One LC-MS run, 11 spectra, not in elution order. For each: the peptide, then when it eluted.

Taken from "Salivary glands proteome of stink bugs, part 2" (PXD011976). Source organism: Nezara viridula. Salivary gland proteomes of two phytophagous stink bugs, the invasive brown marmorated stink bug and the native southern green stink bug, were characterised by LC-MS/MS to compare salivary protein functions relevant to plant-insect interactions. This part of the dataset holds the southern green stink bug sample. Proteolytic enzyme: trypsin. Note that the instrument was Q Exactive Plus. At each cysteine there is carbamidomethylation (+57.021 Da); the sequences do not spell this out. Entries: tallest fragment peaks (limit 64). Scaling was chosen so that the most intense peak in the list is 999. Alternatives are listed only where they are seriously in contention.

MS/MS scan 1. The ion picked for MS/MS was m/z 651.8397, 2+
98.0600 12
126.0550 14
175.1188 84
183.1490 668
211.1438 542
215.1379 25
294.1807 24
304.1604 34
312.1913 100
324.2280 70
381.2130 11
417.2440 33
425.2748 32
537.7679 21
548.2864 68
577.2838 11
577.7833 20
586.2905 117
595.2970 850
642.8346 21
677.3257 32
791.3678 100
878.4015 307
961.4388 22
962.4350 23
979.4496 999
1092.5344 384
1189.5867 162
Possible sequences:
* IPITSNEMIER | 99%
Assignments:
y8	979.4496
y10++	595.2970
a2	183.1490
b2	211.1438
y9	1092.5344
y7	878.4015
y10	1189.5867
y10-H2O++	586.2905
int. PIT	312.1913
y6	791.3678
y1	175.1188
b3	324.2280
y4	548.2864
y2	304.1604
y3	417.2440
y5	677.3257
b4	425.2748
int. IT	215.1379
int. PIT-H2O	294.1807
y8-H2O iso1	962.4350
y8-H2O	961.4388
prec-H2O++	642.8346
y9-H2O++	537.7679
Eluted at 27.5 min

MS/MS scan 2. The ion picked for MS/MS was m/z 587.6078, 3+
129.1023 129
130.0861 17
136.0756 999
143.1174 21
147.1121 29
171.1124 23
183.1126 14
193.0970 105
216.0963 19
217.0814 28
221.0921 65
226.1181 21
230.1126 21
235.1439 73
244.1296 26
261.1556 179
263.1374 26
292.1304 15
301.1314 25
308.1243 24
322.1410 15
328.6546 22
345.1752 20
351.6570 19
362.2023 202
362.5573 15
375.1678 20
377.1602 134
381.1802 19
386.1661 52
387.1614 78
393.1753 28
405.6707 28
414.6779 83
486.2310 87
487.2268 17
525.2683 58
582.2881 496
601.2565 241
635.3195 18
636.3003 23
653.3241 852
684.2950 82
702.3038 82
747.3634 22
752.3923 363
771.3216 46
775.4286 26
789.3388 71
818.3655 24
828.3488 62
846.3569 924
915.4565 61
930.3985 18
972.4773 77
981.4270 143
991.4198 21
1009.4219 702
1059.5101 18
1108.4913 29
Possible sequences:
* RDDVDTSGYVAGYTNK | 99%
Assignments:
immonium Y	136.0756
b8	846.3569
y6	653.3241
b9	1009.4219
y5	582.2881
y7	752.3923
b5	601.2565
y3	362.2023
y2	261.1556
a9	981.4270
y1-H2O	129.1023
int. GY-CO	193.0970
b4	486.2310
b8-H2O++	414.6779
b6	702.3038
b6-H2O	684.2950
b3	387.1614
y9	972.4773
b7	789.3388
int. GY	221.0921
b8-H2O	828.3488
y8	915.4565
y4	525.2683
b7-H2O++	386.1661
b7-H2O	771.3216
b10	1108.4913
y1	147.1121
int. AGYT	393.1753
int. DT	217.0814
y4++	263.1374
y2-NH3	244.1296
b5++	301.1314
int. SGY	308.1243
a8	818.3655
int. VA	171.1124
y6-NH3	636.3003
b9-H2O	991.4198
int. VA-CO	143.1174
y3-NH3	345.1752
int. TN	216.0963
b6++	351.6570
y10	1059.5101
y6-H2O	635.3195
y1-NH3	130.0861
int. GYT	322.1410
b5-H2O++	292.1304
Eluted at 21.2 min

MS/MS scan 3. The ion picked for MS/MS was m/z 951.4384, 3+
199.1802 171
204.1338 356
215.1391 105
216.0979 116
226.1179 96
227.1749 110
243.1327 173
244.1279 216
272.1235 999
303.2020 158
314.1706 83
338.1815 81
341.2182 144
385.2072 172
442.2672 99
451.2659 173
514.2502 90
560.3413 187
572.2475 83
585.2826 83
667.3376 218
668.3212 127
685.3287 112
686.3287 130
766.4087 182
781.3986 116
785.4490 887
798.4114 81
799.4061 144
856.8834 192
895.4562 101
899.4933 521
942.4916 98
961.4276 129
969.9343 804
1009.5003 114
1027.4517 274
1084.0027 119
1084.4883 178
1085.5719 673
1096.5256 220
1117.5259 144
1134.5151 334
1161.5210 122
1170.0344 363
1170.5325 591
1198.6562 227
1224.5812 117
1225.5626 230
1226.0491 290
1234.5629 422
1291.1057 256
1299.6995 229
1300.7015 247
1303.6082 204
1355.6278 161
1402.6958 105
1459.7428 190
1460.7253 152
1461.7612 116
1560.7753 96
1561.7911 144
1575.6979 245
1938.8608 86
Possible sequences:
* DGVIEATLDPEHGYMQSNEVTDIYR | 99%
Assignments:
b3	272.1235
y16++	969.9343
y20++ iso1	1170.5325
y21++	1234.5629
y20++	1170.0344
y19++	1134.5151
y21-NH3++	1226.0491
y17++	1027.4517
y22++	1291.1057
y13	1575.6979
y21-H2O++	1225.5626
y9	1096.5256
y5	667.3376
a3	244.1279
y14++	856.8834
y6	766.4087
b20-H2O++	1084.4883
y3	451.2659
int. IE	243.1327
b4	385.2072
y11	1355.6278
b8	799.4061
b7	686.3287
y16-NH3++	961.4276
b7-H2O	668.3212
y20-NH3++	1161.5210
y18++	1084.0027
y10	1224.5812
b8-H2O	781.3986
int. QS	216.0979
y8	1009.5003
int. TL	215.1391
y7	895.4562
b5	514.2502
y16	1938.8608
int. IEA	314.1706
b6	585.2826
y2	338.1815
Eluted at 43.5 min

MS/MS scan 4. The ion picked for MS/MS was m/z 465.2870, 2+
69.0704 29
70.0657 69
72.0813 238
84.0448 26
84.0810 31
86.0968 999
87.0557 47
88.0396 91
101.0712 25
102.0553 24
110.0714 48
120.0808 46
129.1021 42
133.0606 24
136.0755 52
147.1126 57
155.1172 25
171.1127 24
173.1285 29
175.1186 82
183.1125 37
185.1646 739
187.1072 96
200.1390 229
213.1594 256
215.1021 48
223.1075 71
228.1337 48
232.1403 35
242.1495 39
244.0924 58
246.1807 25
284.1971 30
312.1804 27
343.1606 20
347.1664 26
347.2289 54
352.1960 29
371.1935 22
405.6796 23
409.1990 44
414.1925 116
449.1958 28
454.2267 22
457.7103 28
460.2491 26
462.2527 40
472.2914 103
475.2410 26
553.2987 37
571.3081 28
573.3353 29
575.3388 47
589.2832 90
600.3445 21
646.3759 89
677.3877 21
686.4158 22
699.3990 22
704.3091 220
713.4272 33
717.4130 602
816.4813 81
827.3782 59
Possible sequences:
* IVAALDTVK | 99%
Assignments:
immonium L/I	86.0968
a2	185.1646
y7	717.4130
b2	213.1594
immonium V	72.0813
immonium D	88.0396
y6	646.3759
y8	816.4813
y1	147.1126
y3	347.2289
y5	575.3388
y1-H2O	129.1021
y4	462.2527
int. VAA	242.1495
immonium K-NH3	84.0810
b3	284.1971
y2	246.1807
int. VA	171.1127
y7-H2O	699.3990
int. AALD	371.1935
Eluted at 24.1 min

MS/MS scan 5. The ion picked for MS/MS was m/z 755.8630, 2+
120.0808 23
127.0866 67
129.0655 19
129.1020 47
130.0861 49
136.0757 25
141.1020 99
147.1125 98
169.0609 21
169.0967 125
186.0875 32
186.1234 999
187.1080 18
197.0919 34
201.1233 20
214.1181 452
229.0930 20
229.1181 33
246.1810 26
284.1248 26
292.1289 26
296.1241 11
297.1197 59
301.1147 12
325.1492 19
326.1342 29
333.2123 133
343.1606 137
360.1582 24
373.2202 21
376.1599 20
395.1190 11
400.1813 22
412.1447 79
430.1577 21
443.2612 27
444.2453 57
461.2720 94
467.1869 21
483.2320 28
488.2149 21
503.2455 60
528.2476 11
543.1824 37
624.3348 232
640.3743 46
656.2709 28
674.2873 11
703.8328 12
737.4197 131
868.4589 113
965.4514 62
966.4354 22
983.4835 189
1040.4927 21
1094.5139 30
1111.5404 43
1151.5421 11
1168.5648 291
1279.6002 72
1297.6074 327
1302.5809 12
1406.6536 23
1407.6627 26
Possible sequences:
* NVEGQDMLYQSVK | 99%
Assignments:
a2	186.1234
b2	214.1181
y11	1297.6074
y10	1168.5648
y5	624.3348
y8	983.4835
b3	343.1606
y3	333.2123
y6	737.4197
int. SV-H2O	169.0967
y7	868.4589
y1	147.1125
y4	461.2720
y11-H2O	1279.6002
y4-NH3	444.2453
y1-NH3	130.0861
y1-H2O	129.1020
y9	1111.5404
b2-NH3	197.0919
int. VE	229.1181
int. GQ	186.0875
y9-NH3	1094.5139
b3-NH3	326.1342
y4-H2O	443.2612
y2	246.1810
int. YQ	292.1289
immonium Y	136.0757
int. DML	360.1582
b4	400.1813
int. EGQD	430.1577
int. QDML	488.2149
int. VE-CO	201.1233
b3-H2O	325.1492
int. SV	187.1080
int. GQD	301.1147
y10-NH3	1151.5421
Eluted at 28.2 min

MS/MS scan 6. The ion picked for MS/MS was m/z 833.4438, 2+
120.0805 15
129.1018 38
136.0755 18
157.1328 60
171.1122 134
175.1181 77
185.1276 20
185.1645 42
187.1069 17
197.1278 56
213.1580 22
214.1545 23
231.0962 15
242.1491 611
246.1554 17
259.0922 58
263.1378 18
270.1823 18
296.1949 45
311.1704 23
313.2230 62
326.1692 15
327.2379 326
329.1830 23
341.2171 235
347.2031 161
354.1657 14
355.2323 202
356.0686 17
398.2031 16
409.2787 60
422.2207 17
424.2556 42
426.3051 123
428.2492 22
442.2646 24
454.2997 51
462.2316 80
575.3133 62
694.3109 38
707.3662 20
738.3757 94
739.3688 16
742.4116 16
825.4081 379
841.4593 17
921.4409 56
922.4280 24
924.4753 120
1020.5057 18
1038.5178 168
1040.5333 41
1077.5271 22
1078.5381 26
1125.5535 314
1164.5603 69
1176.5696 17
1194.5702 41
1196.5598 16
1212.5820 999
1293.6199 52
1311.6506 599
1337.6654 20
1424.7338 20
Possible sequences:
* LGAIVSSNVSYLDTAR | 99%
Assignments:
y11	1212.5820
b3	242.1491
y12	1311.6506
y7	825.4081
a4	327.2379
y10	1125.5535
int. GAIV	341.2171
b4	355.2323
y9	1038.5178
y3	347.2031
b2	171.1122
a5	426.3051
y8	924.4753
y6	738.3757
y4	462.2316
y1	175.1181
y5	575.3133
int. AI-CO	157.1328
b5	454.2997
int. IV-CO	185.1645
y11-H2O	1194.5702
a3	214.1545
int. IV	213.1580
int. AI	185.1276
y13	1424.7338
immonium Y	136.0755
y9-H2O	1020.5057
y2	246.1554
int. VS	187.1069
b8	742.4116
Eluted at 35.6 min

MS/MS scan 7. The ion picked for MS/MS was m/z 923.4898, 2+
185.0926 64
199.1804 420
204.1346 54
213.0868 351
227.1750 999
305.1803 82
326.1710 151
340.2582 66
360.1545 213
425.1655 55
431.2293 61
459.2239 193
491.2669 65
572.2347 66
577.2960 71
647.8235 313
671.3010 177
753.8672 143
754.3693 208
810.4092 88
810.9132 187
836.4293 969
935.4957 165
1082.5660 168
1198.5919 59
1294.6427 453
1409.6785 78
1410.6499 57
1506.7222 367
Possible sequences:
* LLLPDPDFVPTFWTGK | 99%
Assignments:
b2	227.1750
y7	836.4293
y11	1294.6427
a2	199.1804
y13	1506.7222
int. PD	213.0868
y11++	647.8235
int. PDF	360.1545
y13++ iso1	754.3693
int. PDFV	459.2239
int. PDPDFV	671.3010
y9	1082.5660
y8	935.4957
int. LPD	326.1710
y13++	753.8672
y14++	810.4092
y3	305.1803
y12	1409.6785
int. PDPDF	572.2347
b3	340.2582
y4	491.2669
int. PD-CO	185.0926
int. PDPD	425.1655
y2	204.1346
Eluted at 62.1 min

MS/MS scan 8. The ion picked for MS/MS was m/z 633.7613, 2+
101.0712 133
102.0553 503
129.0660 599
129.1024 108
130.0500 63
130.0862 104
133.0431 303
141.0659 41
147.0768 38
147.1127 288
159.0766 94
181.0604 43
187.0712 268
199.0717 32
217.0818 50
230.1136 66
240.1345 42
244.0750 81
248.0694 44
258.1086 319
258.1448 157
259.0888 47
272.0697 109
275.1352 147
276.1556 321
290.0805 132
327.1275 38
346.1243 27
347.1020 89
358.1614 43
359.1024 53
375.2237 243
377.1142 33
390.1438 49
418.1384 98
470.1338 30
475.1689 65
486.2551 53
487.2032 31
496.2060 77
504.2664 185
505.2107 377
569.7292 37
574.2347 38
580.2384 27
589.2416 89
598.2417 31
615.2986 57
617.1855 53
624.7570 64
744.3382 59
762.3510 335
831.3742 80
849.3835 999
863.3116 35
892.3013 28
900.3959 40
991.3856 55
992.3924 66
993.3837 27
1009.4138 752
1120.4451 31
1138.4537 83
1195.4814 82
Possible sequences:
* AGECSEEEVEK | 99%
Assignments:
y7	849.3835
y8	1009.4138
b2	129.0660
immonium E	102.0553
y8++	505.2107
y6	762.3510
y2	276.1556
b3	258.1086
immonium C(cam)	133.0431
y1	147.1127
int. GE	187.0712
y3	375.2237
y4	504.2664
y2-H2O	258.1448
a2	101.0712
int. EC	290.0805
int. EC-H2O	272.0697
y1-H2O	129.1024
y1-NH3	130.0862
b4	418.1384
int. GE-CO	159.0766
int. GEC	347.1020
y10-H2O++	589.2416
y9	1138.4537
y10	1195.4814
y7-H2O	831.3742
y8-H2O++	496.2060
y8-NH3	992.3924
a3	230.1136
int. SEEE	475.1689
prec-H2O++	624.7570
y6-H2O	744.3382
y5-H2O	615.2986
int. ECS-H2O	359.1024
y4-H2O	486.2551
int. SE	217.0818
a4	390.1438
int. CS	248.0694
int. EEV	358.1614
y9++	569.7292
int. ECS	377.1142
int. SE-H2O	199.0717
y9-H2O	1120.4451
y10++	598.2417
int. EEEV	487.2032
b8	892.3013
int. SEE	346.1243
Eluted at 12.3 min

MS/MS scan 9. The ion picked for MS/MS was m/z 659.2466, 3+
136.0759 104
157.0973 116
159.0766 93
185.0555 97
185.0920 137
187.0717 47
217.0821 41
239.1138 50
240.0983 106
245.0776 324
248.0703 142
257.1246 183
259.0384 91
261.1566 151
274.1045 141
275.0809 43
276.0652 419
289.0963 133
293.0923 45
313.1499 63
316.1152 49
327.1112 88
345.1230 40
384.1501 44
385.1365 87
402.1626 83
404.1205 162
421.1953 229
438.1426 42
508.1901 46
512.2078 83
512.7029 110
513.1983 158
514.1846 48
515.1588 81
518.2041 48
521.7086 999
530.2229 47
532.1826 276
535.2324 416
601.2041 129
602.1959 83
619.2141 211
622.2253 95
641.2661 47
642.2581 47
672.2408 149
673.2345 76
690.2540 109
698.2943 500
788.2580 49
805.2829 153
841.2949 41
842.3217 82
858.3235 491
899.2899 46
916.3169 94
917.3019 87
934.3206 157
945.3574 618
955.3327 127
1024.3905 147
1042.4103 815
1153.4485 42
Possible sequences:
* DCQQSADEPSCYNCNK | 99%
Assignments:
y8++	521.7086
y8	1042.4103
y7	945.3574
y5	698.2943
y6	858.3235
b2	276.0652
y4	535.2324
int. DE	245.0776
b4	532.1826
b5	619.2141
int. QQ	257.1246
b3	404.1205
y8-NH3++	513.1983
b8	934.3206
b7	805.2829
y2	261.1566
b6-H2O	672.2408
y8-H2O	1024.3905
a2	248.0703
int. SAD	274.1045
int. PS	185.0920
int. CQ	289.0963
b5-H2O	601.2041
int. PS-CO	157.0973
y8-H2O++	512.7029
b6	690.2540
immonium Y	136.0759
b8-H2O	916.3169
int. SA	159.0766
int. PSC-H2O	327.1112
b8-NH3	917.3019
int. QSAD	402.1626
y14-NH3++	842.3217
b4-NH3	515.1588
b7-NH3	788.2580
int. ADE	316.1152
y4-NH3	518.2041
int. AD	187.0717
int. PSCY	508.1901
int. NC	275.0809
y9-H2O	1153.4485
int. CYN	438.1426
y6-NH3	841.2949
int. DE-CO	217.0821
int. PSC	345.1230
Eluted at 13.7 min

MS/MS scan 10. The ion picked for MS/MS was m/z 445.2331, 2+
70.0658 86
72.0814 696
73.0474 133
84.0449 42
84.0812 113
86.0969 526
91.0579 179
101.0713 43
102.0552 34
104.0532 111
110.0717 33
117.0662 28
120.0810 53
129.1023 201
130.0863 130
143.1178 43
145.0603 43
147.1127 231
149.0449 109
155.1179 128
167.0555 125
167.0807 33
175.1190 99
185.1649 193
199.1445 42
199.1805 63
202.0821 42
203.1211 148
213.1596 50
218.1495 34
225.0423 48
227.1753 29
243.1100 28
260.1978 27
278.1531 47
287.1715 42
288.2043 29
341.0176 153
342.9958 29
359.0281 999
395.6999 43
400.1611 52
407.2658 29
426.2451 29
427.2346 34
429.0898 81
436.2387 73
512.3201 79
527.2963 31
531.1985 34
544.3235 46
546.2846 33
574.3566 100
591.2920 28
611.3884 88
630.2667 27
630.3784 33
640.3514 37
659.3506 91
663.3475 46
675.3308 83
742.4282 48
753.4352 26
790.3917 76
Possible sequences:
* VMDHFIK | 99%
Assignments:
immonium V	72.0814
immonium L/I	86.0969
y1	147.1127
y1-H2O	129.1023
a2	203.1211
y1-NH3	130.0863
immonium K-NH3	84.0812
immonium M	104.0532
y5	659.3506
y6	790.3917
immonium F	120.0810
int. DHF	400.1611
y4	544.3235
y6++	395.6999
int. MDHF	531.1985
immonium H	110.0717
y4-NH3	527.2963
y3	407.2658
b5	630.2667
y2	260.1978
Eluted at 20.1 min

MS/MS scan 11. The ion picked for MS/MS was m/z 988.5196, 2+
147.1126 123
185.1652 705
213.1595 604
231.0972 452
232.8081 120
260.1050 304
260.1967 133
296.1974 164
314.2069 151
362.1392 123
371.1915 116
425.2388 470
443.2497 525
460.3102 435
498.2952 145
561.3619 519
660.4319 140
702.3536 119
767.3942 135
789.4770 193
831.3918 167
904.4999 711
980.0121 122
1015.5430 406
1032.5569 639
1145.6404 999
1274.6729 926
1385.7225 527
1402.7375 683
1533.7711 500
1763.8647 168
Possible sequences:
* VITEMQELQDEVTSLLK | 99%
Assignments:
y10	1145.6404
y11	1274.6729
y8	904.4999
a2	185.1652
y12	1402.7375
y9	1032.5569
b2	213.1595
y12-NH3	1385.7225
b4	443.2497
y5	561.3619
y13	1533.7711
b4-H2O	425.2388
int. TE	231.0972
y4	460.3102
y9-NH3	1015.5430
int. MQ	260.1050
y7	789.4770
y15	1763.8647
b7	831.3918
b3-H2O	296.1974
b3	314.2069
y6	660.4319
y13++	767.3942
y2	260.1967
y1	147.1126
int. TEM	362.1392
prec-NH3++	980.0121
b6	702.3536
int. QEL	371.1915
Eluted at 63.9 min